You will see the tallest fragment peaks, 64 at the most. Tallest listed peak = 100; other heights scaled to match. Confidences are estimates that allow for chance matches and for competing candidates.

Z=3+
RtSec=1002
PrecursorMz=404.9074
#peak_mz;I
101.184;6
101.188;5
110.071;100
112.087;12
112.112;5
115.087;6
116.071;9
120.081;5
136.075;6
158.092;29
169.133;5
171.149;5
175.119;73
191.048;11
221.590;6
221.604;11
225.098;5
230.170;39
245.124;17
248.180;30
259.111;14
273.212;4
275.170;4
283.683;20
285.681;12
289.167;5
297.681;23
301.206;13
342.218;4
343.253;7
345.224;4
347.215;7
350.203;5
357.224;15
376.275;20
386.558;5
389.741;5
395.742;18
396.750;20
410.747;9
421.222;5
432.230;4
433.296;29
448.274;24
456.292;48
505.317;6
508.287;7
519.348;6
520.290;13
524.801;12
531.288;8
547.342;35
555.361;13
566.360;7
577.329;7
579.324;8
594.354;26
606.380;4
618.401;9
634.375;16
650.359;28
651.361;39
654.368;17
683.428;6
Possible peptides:
1. (tmt)-INHVVVM(ox)R, probability 95%
Modifications: a TMT 6/10/11-plex tag on the N-terminus and oxidation on M7
Formula: C50[13C]4H94N15[15N]O13S
Monoisotopic mass: 1211.7012 Da
Observed mass: 1211.700 Da
Order not fixed by the main ion series: N2-H3, V6-M7
Fragment matches:
110.07 → H immonium
175.12 → y1
456.29 → y4-CH4SO
230.17 → tag ion
158.09 → y1-NH3
594.35 → b3
297.68 → b3++
396.75 → b5++
357.22 → y3-CH4SO
520.29 → y4
555.36 → y5-CH4SO
112.09 → R-NH3 immonium
566.36 → a3
343.25 → b1
577.33 → b3-NH3
347.22 → b4++
421.22 → y3
289.17 → b3-NH3++

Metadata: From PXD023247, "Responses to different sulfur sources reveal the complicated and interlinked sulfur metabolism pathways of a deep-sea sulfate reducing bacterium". Origin (species): Oceanidesulfovibrio marinus. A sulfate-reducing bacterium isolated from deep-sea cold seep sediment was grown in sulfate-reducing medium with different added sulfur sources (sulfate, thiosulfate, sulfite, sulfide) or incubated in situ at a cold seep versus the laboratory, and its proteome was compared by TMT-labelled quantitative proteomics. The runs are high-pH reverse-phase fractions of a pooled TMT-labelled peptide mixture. Recorded for this sample: run type: fraction series; strain: CS1; material: cells. Cleaved with trypsin. The measurements used Q Exactive Plus as the mass spectrometer and HCD for fragmentation.